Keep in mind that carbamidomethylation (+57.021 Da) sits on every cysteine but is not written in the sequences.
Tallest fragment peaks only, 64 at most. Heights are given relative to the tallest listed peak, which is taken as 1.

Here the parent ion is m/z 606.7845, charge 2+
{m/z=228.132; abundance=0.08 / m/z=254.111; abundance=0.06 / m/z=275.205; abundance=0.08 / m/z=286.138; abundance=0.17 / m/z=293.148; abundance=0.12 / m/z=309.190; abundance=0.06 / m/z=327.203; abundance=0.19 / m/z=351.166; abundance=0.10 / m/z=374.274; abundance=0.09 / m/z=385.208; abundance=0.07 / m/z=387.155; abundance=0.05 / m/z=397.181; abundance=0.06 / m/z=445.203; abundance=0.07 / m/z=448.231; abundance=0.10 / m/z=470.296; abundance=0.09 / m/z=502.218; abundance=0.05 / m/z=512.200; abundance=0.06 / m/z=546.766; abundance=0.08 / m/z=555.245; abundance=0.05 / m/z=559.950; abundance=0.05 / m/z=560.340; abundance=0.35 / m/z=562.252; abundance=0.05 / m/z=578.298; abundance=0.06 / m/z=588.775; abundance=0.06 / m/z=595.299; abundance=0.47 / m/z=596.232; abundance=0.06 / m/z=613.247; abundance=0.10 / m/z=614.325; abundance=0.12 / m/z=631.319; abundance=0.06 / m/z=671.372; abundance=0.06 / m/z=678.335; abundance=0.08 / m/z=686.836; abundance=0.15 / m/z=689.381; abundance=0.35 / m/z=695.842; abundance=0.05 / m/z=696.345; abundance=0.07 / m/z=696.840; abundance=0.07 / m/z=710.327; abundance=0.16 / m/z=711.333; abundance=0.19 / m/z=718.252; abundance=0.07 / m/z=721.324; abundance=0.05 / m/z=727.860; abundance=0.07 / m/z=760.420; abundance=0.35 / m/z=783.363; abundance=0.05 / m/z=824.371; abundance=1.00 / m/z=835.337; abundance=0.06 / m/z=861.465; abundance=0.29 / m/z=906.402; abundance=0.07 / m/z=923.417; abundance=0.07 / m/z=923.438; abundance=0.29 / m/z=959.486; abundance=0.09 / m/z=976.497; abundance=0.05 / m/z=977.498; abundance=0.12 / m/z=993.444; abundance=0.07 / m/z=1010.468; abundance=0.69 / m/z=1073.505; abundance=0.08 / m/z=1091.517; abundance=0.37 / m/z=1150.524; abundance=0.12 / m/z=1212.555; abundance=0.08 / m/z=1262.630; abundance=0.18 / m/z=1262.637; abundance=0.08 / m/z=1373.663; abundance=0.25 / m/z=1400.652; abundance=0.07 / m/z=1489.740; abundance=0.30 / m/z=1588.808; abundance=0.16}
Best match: TTSVNDFWSR
Conf.: secure, 99%
Monoisotopic mass: 1211.5571 Da; Mass error: -2.2 ppm; Backbone bonds with an ion: 6 of 9; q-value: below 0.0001; Order not fixed by the main ion series: W8-R10
Fragment annotation:
ion	m/z
y3	448.231
y4	595.299
y5	710.327
y6	824.371
y7	923.438
y8-NH3	993.444
y8	1010.468

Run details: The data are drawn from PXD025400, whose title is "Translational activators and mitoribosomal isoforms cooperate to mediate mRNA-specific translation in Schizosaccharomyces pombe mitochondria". Sampled organism(s): Schizosaccharomyces pombe 927. Sample details: material: mitochondria; extract: anti-cMyc immunoprecipitate. The protein sample was treated with trypsin for digestion. Acquired on timsTOF Pro.